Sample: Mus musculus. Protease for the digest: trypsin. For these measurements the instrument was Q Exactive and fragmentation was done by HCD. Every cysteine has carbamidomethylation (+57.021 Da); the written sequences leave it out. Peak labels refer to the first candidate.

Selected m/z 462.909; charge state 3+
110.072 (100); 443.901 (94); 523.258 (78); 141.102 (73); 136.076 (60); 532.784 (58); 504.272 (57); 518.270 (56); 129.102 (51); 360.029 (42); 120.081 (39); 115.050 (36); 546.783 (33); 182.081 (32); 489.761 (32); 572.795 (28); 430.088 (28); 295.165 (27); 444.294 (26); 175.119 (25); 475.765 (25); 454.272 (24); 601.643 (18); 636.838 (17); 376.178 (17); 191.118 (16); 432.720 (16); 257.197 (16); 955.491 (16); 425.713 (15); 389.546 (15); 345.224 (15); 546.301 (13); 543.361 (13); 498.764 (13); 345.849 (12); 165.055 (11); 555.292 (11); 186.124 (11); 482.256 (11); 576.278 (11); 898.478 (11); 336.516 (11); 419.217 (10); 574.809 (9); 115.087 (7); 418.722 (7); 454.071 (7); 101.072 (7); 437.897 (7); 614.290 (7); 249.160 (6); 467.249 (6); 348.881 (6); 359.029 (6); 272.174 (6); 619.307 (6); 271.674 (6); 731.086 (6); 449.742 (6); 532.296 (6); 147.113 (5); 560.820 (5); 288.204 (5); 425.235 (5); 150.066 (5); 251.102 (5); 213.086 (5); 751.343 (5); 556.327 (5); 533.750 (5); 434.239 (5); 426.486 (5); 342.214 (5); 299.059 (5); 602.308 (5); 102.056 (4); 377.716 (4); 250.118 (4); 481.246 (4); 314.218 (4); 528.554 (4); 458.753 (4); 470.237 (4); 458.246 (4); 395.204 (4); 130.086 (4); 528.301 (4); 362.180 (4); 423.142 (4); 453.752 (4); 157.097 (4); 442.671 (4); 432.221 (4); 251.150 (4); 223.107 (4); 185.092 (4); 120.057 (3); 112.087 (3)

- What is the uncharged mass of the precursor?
  It comes to 1385.705 Da, via (m/z − 1.00728) × 3.

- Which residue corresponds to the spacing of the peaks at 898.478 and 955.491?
  Taking the difference yields 57.013, in agreement with glycine (G), residue mass 57.021.

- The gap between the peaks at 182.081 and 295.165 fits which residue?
  A difference of 113.084 is observed; it matches leucine or isoleucine (L/I), residue mass 113.084.

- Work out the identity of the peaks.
  Imm-H at 110.072, Imm-R-NH3 at 112.087, Imm-Y at 136.076, y1 at 182.081, y2 at 295.165, a2 at 314.218, b2 at 342.214, int(SGHL) at 395.204, y3 at 432.221, b7++ at 449.742, int(TRPD) at 470.237, y9++ at 523.258, b9++ at 546.783, y10++ at 572.795, y5 at 576.278, b7 at 898.478, b8 at 955.491

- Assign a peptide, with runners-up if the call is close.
  K(gg)VTRPDSGHLY 0.99

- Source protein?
  Ribosomal protein S6 kinase alpha-1 (Rps6ka1, P18653), residues 81 to 91.